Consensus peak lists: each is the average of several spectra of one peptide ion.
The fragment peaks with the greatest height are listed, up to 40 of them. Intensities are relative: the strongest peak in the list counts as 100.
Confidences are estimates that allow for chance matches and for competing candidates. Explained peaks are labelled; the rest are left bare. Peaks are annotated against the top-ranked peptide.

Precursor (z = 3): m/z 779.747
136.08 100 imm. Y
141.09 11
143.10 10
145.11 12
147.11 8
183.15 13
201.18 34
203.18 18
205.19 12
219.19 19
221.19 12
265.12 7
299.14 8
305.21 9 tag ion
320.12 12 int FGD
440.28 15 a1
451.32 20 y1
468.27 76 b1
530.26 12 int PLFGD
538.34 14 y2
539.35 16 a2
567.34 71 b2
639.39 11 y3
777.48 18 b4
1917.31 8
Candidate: [iTRAQ8plex]-YVPLFGDFYYETSK[iTRAQ8plex]
Confidence: fairly high
Modified residues: an iTRAQ 8-plex tag on the N-terminus and an iTRAQ 8-plex tag on K14 | Chemical formula: C99[13C]14H161N21[15N]2O30 | Monoisotopic mass: 2336.2190 Da | Order not fixed by the main ion series: P3-L4, F5-E11

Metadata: Sample species: Arabidopsis thaliana. Fragmented by HCD.